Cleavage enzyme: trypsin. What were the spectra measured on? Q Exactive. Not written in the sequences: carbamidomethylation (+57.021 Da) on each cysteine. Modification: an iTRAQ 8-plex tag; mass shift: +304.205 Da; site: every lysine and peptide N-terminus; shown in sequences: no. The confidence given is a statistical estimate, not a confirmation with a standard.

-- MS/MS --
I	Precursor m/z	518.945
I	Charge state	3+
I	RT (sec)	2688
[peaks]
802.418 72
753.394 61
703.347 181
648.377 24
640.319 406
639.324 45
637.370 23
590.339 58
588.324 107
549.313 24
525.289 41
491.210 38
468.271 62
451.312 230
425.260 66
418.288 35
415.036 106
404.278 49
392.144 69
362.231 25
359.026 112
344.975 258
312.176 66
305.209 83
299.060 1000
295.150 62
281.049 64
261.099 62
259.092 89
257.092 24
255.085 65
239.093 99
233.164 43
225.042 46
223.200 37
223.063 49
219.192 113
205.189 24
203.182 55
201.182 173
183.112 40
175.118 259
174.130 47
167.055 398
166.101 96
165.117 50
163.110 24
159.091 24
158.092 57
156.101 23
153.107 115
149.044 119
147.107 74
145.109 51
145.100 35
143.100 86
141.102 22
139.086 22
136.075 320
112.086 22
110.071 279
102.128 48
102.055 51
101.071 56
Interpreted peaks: 175.118 y1, 312.176 y2, 425.260 y3, 588.324 y4, 703.347 y5, 802.418 y6, 468.271 b1, 525.289 b2, 640.319 b3, 753.394 b4, 158.092 y1-NH3, 295.150 y2-NH3, 110.071 Imm-H, 112.086 Imm-R-NH3, 136.075 Imm-Y, 305.209 cleaved tag
Best candidate: YGDLVDYLHR
Match confidence: 0.99
PTMs: only the fixed ones
Elemental formula: C64[13C]7H107N18[15N]O20
Calculated mass: 1553.8145 Da
Share of listed intensity explained: 33%
Backbone bonds with an ion: 9 of 9
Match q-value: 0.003
Neutral mass: 1553.813 Da
Stretches of unproven order: none